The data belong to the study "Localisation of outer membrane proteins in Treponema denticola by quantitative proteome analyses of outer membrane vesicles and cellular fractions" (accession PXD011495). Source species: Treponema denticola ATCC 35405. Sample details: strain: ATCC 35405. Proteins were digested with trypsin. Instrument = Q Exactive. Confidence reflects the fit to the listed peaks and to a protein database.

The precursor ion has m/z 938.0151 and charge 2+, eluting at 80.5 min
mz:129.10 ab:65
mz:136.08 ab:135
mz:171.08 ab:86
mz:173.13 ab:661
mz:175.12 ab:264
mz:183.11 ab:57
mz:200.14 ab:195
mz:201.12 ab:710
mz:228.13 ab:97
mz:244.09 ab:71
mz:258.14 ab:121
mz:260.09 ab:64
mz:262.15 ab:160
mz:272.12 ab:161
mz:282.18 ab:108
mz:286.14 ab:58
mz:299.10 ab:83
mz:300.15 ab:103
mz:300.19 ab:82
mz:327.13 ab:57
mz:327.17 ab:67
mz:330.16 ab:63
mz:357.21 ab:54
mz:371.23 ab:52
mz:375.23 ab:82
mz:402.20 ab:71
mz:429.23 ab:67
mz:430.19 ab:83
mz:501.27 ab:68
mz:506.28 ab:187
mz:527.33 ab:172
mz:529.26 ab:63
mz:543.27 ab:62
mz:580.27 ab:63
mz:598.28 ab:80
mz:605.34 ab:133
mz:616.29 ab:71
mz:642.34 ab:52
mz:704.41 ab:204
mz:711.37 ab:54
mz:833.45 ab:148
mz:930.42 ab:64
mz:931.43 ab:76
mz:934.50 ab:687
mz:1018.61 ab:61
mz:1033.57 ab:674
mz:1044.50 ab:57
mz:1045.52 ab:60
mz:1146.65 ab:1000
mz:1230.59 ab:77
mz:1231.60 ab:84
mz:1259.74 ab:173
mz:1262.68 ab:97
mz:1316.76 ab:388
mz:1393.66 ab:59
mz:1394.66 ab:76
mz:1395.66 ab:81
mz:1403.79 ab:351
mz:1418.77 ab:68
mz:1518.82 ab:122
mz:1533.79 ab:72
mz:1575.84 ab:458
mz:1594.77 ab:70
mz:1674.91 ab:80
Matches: {"SLVGDSGILVTEVVMISR": "very strong"}
Modifications: none | Monoisotopic mass: 1874.0183 Da | Error: -1.4 ppm | Matched intensity: 73% | Species: Treponema denticola
Labelled peaks:
a2: 173.13
y1: 175.12
b2-H2O: 183.11
b2: 201.12
internal-SGI: 258.14
internal-GDS: 260.09
y2: 262.15
internal-VGD: 272.12
b3-H2O: 282.18
b3: 300.19
b4: 357.21
y3: 375.23
internal-VTEV: 429.23
y4: 506.28
b7-H2O: 598.28
y5: 605.34
b7: 616.29
y6: 704.41
b8-H2O: 711.37
y7: 833.45
y8: 934.50
y9: 1033.57
y10: 1146.65
y11: 1259.74
y12: 1316.76
y13: 1403.79
y14: 1518.82
y15: 1575.84
y16: 1674.91